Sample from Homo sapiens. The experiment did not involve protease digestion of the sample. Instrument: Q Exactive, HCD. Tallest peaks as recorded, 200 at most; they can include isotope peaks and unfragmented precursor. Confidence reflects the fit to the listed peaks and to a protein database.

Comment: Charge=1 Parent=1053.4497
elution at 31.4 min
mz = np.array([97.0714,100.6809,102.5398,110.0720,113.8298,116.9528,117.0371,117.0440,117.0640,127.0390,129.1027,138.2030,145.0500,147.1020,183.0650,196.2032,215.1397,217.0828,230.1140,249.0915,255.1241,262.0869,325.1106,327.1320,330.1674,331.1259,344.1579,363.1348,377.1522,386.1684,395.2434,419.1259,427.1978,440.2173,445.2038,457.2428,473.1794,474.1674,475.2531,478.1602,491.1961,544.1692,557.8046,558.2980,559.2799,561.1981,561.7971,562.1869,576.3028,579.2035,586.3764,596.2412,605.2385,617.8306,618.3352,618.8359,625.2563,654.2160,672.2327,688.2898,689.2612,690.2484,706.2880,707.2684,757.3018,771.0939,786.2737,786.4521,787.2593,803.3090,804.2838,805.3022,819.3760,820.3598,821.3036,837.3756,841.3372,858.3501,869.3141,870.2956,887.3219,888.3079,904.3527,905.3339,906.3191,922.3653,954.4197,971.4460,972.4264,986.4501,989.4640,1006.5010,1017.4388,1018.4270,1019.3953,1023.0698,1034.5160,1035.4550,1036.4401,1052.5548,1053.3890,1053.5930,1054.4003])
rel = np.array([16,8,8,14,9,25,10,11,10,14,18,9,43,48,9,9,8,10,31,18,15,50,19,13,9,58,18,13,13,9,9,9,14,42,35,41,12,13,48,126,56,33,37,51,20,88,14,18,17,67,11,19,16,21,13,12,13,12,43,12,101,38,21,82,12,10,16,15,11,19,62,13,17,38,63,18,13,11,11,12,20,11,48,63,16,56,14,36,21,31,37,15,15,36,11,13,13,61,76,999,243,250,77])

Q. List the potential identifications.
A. SENM[Oxidation]TQNTL
Chance of being right: 0.99

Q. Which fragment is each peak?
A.
215.1397: y2-H2O+
217.0828: b2+
230.1140: internal-TQ
249.0915: internal-M[Oxidation]T
262.0869: internal-NM[Oxidation]
331.1259: b3+
344.1579: internal-TQN
363.1348: internal-NM[Oxidation]T
377.1522: internal-M[Oxidation]TQ
445.2038: internal-TQNT
457.2428: y4-H2O+
475.2531: y4+
478.1602: b4+
491.1961: internal-NM[Oxidation]TQ
558.2980: y5-H2O+
559.2799: y5-NH3+
561.1981: b5-H2O+
562.1869: b5-NH3+
576.3028: y5+
579.2035: b5+
689.2612: b6-H2O+
690.2484: b6-NH3+
707.2684: b6+
803.3090: b7-H2O+
804.2838: b7-NH3+
819.3760: y7-H2O+
820.3598: y7-NH3+
821.3036: b7+
837.3756: y7+
904.3527: b8-H2O+
905.3339: b8-NH3+
922.3653: b8+
1035.4550: parent-H2O+
1036.4401: parent-NH3+

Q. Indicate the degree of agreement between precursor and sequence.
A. The theoretical value, m/z 1053.4517, yields a relative error of -1.9 ppm.